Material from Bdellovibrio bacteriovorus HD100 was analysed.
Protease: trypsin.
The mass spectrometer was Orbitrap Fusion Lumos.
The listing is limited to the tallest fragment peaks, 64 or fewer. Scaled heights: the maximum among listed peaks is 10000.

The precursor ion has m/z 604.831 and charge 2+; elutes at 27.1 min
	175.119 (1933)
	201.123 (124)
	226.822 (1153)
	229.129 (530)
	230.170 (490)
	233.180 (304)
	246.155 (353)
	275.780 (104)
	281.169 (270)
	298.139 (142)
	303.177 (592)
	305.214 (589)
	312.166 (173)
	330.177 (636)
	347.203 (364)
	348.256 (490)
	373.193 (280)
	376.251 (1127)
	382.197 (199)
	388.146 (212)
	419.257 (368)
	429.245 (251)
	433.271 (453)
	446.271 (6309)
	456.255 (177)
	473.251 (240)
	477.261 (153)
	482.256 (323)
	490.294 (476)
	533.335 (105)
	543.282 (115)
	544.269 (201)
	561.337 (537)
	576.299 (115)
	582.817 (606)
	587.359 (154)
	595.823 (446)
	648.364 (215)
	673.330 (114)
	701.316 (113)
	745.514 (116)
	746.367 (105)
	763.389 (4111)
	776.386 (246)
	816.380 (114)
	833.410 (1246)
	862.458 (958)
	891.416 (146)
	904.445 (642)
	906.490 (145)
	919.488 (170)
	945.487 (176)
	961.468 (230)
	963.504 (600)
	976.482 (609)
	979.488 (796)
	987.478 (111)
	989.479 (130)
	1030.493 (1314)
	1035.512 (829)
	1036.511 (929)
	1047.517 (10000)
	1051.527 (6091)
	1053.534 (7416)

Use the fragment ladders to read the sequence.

A neutral mass of 1207.647 Da follows from the precursor at m/z 604.831 with charge 2+.

y series (read from the C-terminus; start 19.018, water plus a proton):
y1 175.119: +156.101 = R
y2 246.155: +71.036 = A
y3 347.203: +101.048 = T
y4 446.271: +99.068 = V
y? 776.386: +330.115 = an open gap
y? 833.410: +57.024 = G
From the end of the y ladder to the whole peptide (MH+): 375.24 = A with the terminal +304.21

From the N-terminus, the b series, with one proton (1.007) as its origin:
b1 376.251: +375.244 = A with the terminal +304.21
b2 433.271: +57.020 = G
b4 648.364: +215.093 = a gap, perhaps N + T, or Q + S
b5 763.389: +115.025 = D
b6 862.458: +99.069 = V
b7 963.504: +101.046 = T
What is left from the last b ion to MH+ less water: 227.14 = a gap, perhaps A + R, or L/I + N, or Q + V

That gives [+304.2071]-AG(215.093 Da)DVTAR; these steps do not settle the rest.

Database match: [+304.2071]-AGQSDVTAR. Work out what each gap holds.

The gap of 215.093 is QS, calculated 215.091.
The peptide's calculated mass is 1207.648 Da.

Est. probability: 0.99
Peak annotations: 446.271 y4; 763.389 b5; 175.119 y1; 833.410 y8; 376.251 b1; 862.458 b6; 330.177 y3-NH3; 963.504 b7; 305.214 whole tag; 229.129 y2-NH3; 348.256 a1; 433.271 b2; 595.823 prec-H2O^2+; 347.203 y3; 246.155 y2; 429.245 y4-NH3; 776.386 y7; 648.364 b4; 388.146 internal GQSD; 544.269 y5-NH3; 945.487 b7-H2O; 543.282 y5-H2O; 816.380 y8-NH3; 746.367 b5-NH3; 533.335 a3